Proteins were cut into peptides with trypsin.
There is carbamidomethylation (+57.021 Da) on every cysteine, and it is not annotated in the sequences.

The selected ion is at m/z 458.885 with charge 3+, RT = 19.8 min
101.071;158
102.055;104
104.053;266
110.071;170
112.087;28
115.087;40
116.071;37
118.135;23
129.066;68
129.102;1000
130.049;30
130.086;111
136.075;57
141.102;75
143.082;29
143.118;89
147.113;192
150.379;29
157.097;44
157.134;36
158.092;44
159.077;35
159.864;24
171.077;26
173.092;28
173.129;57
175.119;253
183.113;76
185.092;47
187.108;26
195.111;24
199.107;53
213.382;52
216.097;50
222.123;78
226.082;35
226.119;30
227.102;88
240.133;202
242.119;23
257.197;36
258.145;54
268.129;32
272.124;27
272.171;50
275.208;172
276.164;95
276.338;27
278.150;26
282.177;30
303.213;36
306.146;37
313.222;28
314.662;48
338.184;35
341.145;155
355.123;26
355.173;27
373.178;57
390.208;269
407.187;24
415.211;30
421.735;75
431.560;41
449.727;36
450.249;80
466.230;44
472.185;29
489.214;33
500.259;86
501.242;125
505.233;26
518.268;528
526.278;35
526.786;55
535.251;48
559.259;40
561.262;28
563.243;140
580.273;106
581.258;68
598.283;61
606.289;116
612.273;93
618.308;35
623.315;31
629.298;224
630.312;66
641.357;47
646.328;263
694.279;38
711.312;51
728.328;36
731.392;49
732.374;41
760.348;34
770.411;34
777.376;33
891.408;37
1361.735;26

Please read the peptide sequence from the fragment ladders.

The precursor's neutral mass is 1373.633 Da, given m/z 458.885 and charge 3+.

Take water plus a proton (19.018) as the start and read the y series from the C-terminus:
y1 175.119: +156.101 = R
y2 276.164: +101.045 = T
y3 390.208: +114.044 = N
y4 518.268: +128.060 = Q
y5 646.328: +128.060 = Q
y6 777.376: +131.048 = M
y7 891.408: +114.032 = N
MH+ exceeds the last y ion by 483.23, corresponding to a gap, not read here

Reading from the N-terminal end, the b series starts at a proton (1.007):
b2 258.145: +257.138 = tentatively E + K, or R + T, order unknown
b(n) 598.283: +340.138 = a gap, not read here

Given the precursor mass, the b ion at 258.145 and the y ion at 891.408 break bonds that are 226.09 apart: tentatively E + P, order unknown

The steps fix <257.138><226.09>NMQQNTR, where a mass stands for residues that they leave open.

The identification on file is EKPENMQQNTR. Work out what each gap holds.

EK weighs 257.138, for the gap of 257.138.
PE weighs 226.095, for the gap of 226.09.
Its calculated mass is 1373.636 Da, and the precursor gives 1373.633.

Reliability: very high
Annotated peaks:
101.071 imm(Q)
102.055 a1
104.053 imm(M)
112.087 imm(R-NH3)
158.092 y1-NH3
175.119 y1
240.133 b2-H2O
258.145 b2
276.164 y2
314.662 y5-H2O^2
341.145 int PEN
373.178 y3-NH3
390.208 y3
466.230 b4-H2O
472.185 int PENM
500.259 y4-H2O
501.242 y4-NH3
518.268 y4
559.259 y9^2
580.273 b5-H2O
581.258 b5-NH3
598.283 b5
623.315 y10^2
629.298 y5-NH3
646.328 y5
711.312 b6-H2O
760.348 y6-NH3
777.376 y6
891.408 y7